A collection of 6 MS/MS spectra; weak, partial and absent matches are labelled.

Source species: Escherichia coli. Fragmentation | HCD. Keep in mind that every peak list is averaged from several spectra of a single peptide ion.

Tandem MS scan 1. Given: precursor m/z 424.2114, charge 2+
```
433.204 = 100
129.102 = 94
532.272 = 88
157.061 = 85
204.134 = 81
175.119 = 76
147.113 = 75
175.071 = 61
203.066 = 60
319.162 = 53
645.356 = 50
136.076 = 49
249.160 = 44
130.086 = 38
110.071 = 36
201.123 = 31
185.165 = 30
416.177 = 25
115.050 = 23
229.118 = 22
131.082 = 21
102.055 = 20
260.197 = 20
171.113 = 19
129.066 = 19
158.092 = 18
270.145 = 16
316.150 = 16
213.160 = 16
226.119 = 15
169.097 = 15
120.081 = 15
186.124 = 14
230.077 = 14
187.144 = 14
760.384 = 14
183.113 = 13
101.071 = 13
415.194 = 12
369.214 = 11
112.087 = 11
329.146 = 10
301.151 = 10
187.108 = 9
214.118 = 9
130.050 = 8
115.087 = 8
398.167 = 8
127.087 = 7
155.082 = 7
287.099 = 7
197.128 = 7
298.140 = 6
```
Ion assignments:
m/z 147.113: y1 +K
m/z 204.134: y2 +G
m/z 319.162: y3 +D
m/z 433.204: y4 +N
m/z 532.272: y5 +V
m/z 645.356: y6 +L
m/z 760.384: y7 +D
m/z 203.066: b2 +SD
m/z 316.150: b3 +L
m/z 129.102: y1-H2O
m/z 130.086: y1-NH3
m/z 186.124: y2-H2O
m/z 187.108: y2-NH3
m/z 301.151: y3-H2O
m/z 415.194: y4-H2O
m/z 416.177: y4-NH3
m/z 298.140: b3-H2O
m/z 175.071: a2
m/z 185.165: internal LV-CO
m/z 201.123: internal DL-CO
m/z 213.160: internal LV
m/z 214.118: internal VN
m/z 229.118: internal DL
m/z 230.077: internal ND
m/z 287.099: internal NDG
m/z 329.146: internal VND
Best match: SDLVNDGK (prob. 99%)
Taxon: Escherichia coli
Order not shown by the fragments: none

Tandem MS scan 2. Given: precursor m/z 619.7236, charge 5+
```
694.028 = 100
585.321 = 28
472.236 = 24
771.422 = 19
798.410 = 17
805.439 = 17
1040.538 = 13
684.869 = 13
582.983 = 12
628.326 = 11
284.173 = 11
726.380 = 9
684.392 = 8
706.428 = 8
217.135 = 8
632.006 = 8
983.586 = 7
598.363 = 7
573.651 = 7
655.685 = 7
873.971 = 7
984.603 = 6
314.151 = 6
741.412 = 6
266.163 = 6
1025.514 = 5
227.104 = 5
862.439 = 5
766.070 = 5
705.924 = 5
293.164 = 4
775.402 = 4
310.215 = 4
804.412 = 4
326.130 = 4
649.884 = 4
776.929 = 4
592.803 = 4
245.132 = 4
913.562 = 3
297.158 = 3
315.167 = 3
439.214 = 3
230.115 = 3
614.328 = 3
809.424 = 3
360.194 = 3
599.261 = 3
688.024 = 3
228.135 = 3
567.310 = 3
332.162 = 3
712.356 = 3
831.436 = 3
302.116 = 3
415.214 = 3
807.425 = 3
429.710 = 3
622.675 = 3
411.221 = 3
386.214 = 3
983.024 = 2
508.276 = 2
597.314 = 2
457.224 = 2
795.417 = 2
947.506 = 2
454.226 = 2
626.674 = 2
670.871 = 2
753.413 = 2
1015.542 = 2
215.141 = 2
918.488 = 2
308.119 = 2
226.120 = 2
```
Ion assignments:
m/z 284.173: y2 +HK
m/z 415.214: y3 +M
m/z 585.321: y5 +LG
m/z 293.164: y5++
m/z 684.392: y6 +V
m/z 771.422: y7 +S
m/z 386.214: y7++
m/z 918.488: y8 +F
m/z 1015.542: y9 +P
m/z 508.276: y9++
m/z 429.710: b7++
m/z 592.803: b10++ +VIN
m/z 628.326: b11++ +A
m/z 684.869: b12++ +L
m/z 741.412: b13++ +I
m/z 776.929: b14++ +A
m/z 805.439: b15++ +G
m/z 873.971: b16++ +H
m/z 582.983: b16+++
m/z 947.506: b17++ +F
m/z 632.006: b17+++
m/z 983.024: b18++ +A
m/z 655.685: b18+++
m/z 1040.538: b19++ +D
m/z 694.028: b19+++
m/z 726.380: b20+++ +P
m/z 775.402: b21+++ +F
m/z 804.412: b22+++ +S
m/z 266.163: y2-H2O
m/z 454.226: y4-H2O
m/z 753.413: y7-H2O
m/z 217.135: internal PF-CO
m/z 228.135: internal IN
m/z 245.132: internal PF
m/z 314.151: internal PFS-H2O
m/z 326.130: internal GMH
m/z 332.162: internal PFS
m/z 439.214: internal LGMH
Best match: SDRIDRDVINALIAGHFADPFSVLGMHK (prob. 99%)
Taxon: Escherichia coli
Order not shown by the fragments: S1-D7, V8-N10, L24-G25, H27-K28

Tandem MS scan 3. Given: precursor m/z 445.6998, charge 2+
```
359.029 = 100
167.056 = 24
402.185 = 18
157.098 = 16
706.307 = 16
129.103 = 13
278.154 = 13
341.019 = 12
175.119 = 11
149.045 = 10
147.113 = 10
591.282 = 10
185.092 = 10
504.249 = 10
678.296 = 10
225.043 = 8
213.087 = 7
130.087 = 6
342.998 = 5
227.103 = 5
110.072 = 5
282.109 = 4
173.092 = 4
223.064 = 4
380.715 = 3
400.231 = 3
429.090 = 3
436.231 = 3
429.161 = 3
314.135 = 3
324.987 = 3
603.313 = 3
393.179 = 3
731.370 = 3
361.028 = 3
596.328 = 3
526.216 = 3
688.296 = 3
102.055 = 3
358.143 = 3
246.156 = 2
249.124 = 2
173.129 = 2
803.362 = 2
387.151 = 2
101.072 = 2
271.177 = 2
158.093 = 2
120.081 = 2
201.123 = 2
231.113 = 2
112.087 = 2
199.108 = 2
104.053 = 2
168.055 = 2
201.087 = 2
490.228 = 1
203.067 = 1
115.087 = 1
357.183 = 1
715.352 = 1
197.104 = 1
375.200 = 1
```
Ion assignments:
m/z 147.113: y1 +K
m/z 278.154: y2 +M
m/z 504.249: y4 +PE
m/z 591.282: y5 +S
m/z 706.307: y6 +D
m/z 803.362: y7 +P
m/z 402.185: y7++
m/z 185.092: b2 +SP
m/z 387.151: b4 +DS
m/z 129.103: y1-H2O
m/z 130.087: y1-NH3
m/z 688.296: y6-H2O
m/z 393.179: y7-H2O++
m/z 282.109: b3-H2O
m/z 157.098: a2
m/z 314.135: internal SPE
m/z 358.143: internal PEM
m/z 429.161: internal DSPE
m/z 526.216: internal PDSPE
m/z 102.055: E immonium
m/z 104.053: M immonium
Best match: SPDSPEMK (prob. 99%)
Order not shown by the fragments: P5-E6

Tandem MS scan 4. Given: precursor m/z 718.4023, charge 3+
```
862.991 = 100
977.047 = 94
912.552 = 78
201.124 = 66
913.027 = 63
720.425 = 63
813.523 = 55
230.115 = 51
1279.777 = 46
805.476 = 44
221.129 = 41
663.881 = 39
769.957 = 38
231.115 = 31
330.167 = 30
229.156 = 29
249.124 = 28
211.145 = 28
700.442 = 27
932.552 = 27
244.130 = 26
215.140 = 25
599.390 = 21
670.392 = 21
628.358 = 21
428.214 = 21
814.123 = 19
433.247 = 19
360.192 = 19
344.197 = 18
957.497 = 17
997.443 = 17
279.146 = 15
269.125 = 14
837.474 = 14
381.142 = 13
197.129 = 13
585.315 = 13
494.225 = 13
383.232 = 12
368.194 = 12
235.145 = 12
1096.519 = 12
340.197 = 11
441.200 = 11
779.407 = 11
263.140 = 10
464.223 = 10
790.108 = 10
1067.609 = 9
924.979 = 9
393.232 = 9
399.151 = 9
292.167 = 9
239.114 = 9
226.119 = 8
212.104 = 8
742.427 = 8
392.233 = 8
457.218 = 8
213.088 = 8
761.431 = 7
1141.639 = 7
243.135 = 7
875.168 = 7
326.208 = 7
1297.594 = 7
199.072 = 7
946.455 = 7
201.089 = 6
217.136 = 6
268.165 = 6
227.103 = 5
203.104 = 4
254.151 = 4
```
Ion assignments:
m/z 628.358: y12++
m/z 663.881: y13++ +A
m/z 720.425: y14++ +I
m/z 769.957: y15++ +V
m/z 805.476: y16++ +A
m/z 862.991: y17++ +D
m/z 977.047: y19++ +EV
m/z 201.124: b2 +SI
m/z 330.167: b3 +E
m/z 212.104: internal ATG-H2O
m/z 226.119: internal AAT-H2O
m/z 230.115: internal ATG
m/z 244.130: internal AAT
Best match: SIEVDAVIAATGLRPETALAR (prob. 90%)
Order not shown by the fragments: S1-I2, A10-R21

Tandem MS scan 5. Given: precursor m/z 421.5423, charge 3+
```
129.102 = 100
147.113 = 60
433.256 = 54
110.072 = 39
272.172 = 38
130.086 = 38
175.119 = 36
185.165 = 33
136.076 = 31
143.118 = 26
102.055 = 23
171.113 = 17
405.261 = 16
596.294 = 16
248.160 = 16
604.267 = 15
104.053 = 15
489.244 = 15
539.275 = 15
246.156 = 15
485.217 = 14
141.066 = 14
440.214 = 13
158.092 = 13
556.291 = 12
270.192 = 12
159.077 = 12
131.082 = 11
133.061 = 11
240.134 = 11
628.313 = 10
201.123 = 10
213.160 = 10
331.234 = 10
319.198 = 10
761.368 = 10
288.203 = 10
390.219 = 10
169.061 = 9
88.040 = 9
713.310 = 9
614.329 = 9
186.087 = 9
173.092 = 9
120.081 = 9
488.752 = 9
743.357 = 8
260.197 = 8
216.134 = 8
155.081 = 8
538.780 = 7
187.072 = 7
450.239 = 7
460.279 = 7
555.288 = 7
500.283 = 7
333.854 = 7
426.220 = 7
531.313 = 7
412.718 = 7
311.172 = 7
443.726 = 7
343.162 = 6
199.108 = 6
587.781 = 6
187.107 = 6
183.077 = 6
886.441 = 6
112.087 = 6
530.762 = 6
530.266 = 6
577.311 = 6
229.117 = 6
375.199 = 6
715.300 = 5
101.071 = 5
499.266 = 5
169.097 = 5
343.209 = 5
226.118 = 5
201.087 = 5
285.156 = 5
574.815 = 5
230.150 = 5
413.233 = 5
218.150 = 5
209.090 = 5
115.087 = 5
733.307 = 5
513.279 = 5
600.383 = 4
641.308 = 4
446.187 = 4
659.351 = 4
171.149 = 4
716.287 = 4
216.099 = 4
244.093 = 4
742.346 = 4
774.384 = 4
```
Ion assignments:
m/z 175.119: y1 +R
m/z 246.156: y2 +A
m/z 375.199: y3 +E
m/z 489.244: y4 +N
m/z 604.267: y5 +N(+0.98)
m/z 733.307: y6 +E
m/z 270.192: b2 +RL
m/z 433.256: b3 +Y
m/z 659.351: b5 +PE
m/z 774.384: b6 +N(+0.98)
m/z 158.092: y1-NH3
m/z 715.300: y6-H2O
m/z 716.287: y6-NH3
m/z 513.279: b4-NH3
m/z 405.261: a3
m/z 102.055: E immonium
m/z 112.087: R-NH3 immonium
m/z 136.076: Y immonium
Best match: RLYPEN(+0.98)NEAR (prob. 95%)
Taxon: Escherichia coli
Order not shown by the fragments: R1-L2

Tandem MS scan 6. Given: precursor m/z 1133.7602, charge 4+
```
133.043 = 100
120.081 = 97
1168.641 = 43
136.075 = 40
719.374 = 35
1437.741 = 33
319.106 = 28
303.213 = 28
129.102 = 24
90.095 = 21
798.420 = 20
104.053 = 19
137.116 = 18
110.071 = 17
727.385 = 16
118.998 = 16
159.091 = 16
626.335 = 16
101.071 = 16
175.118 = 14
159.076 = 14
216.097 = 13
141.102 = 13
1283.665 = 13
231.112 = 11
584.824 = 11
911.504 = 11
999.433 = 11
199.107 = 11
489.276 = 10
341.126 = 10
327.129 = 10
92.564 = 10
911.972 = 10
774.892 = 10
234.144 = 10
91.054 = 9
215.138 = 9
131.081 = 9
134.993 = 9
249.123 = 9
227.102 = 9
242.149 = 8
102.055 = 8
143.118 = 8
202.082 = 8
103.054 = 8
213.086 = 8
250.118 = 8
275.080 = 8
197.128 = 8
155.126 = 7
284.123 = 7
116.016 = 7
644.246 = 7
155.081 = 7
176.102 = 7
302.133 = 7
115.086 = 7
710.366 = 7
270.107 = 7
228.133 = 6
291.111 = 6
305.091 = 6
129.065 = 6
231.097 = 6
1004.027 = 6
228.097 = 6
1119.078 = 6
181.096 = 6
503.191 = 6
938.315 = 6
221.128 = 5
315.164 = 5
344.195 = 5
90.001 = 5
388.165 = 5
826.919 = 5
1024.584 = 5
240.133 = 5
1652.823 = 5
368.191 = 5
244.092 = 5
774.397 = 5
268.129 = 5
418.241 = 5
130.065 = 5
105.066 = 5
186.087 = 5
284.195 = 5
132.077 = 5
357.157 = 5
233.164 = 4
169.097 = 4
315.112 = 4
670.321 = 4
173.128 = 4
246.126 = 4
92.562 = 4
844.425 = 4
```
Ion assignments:
m/z 303.213: y2 +RK
m/z 418.241: y3 +D
m/z 489.276: y4 +A
m/z 626.335: y5 +H
m/z 727.385: y6 +T
m/z 798.420: y7 +A
m/z 911.504: y8 +L
m/z 1024.584: y9 +L
m/z 1168.641: y11 +GS
m/z 584.824: y11++
m/z 1283.665: y12 +N(+0.98)
m/z 1437.741: y14 +PG
m/z 719.374: y14++
m/z 1652.823: y16 +SQ
m/z 826.919: y16++
m/z 911.972: y18++ +GL
m/z 1004.027: y20++ +AL
m/z 1119.078: y22++ +TE
m/z 129.102: y1-H2O
m/z 774.397: y15-H2O++
m/z 774.892: y15-NH3++
m/z 503.191: b10-H2O++
m/z 242.149: internal ALG
m/z 270.107: internal PGN(+0.98)
m/z 284.123: internal TEA-H2O
m/z 284.195: internal LGL
m/z 302.133: internal TEA
m/z 319.106: internal SAC(+57.02)
m/z 327.129: internal PGN(+0.98)G
m/z 101.071: Q immonium
m/z 102.055: E immonium
m/z 104.053: M immonium
m/z 110.071: H immonium
m/z 120.081: F immonium
m/z 133.043: C(cam) immonium
Best match: RSAC(+57.02)PTCGSCSGM(+15.99)FTANSMNCLTEALGLSQPGN(+0.98)GSLLATHADRK (prob. 50%) / RSAC(+57.02)PTCGSCSGMFTANSM(+15.99)NCLTEALGLSQPGN(+0.98)GSLLATHADRK (prob. 40%)
Taxon: Escherichia coli